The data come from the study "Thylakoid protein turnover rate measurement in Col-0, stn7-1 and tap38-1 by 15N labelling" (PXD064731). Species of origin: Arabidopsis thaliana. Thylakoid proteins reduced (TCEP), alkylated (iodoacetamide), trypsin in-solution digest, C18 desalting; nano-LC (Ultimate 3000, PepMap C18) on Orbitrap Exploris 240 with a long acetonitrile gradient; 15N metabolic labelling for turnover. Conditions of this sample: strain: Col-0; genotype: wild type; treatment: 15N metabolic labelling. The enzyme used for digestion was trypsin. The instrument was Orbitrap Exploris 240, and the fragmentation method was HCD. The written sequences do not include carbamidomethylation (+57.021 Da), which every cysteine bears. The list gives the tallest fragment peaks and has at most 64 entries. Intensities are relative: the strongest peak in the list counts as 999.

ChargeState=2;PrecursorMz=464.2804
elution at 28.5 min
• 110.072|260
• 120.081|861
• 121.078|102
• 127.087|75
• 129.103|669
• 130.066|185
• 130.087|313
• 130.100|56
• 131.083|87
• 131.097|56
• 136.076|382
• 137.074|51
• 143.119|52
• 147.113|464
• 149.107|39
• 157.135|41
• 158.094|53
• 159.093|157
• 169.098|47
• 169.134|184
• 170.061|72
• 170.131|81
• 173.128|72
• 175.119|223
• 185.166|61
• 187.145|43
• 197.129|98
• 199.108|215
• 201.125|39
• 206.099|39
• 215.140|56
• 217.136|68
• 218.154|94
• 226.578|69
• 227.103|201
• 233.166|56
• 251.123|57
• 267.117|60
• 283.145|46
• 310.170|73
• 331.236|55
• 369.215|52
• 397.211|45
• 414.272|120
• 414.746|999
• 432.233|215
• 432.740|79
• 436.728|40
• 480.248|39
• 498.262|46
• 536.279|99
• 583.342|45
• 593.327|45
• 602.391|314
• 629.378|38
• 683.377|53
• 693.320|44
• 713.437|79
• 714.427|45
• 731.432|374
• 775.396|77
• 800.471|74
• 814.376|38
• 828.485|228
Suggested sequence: VPEGLTLAK [99%]
Molecular formula: C42H74N10O13
Monoisotopic mass: 926.5437 Da
Mass error: +2.8 ppm
Share of listed intensity explained: 44%
Bond coverage: 6 of 8
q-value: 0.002
Order not fixed by the main ion series: G4-T6
Annotation:
mz,ion
129.10,y1-H2O
130.09,y1-NH3
147.11,y1
169.13,a2
197.13,b2
201.13,y2-NH3
218.15,y2
331.24,y3
397.21,PEGL internal
414.27,y4-H2O
414.75,y8 2+
498.26,PEGLT internal
602.39,y6
731.43,y7
828.49,y8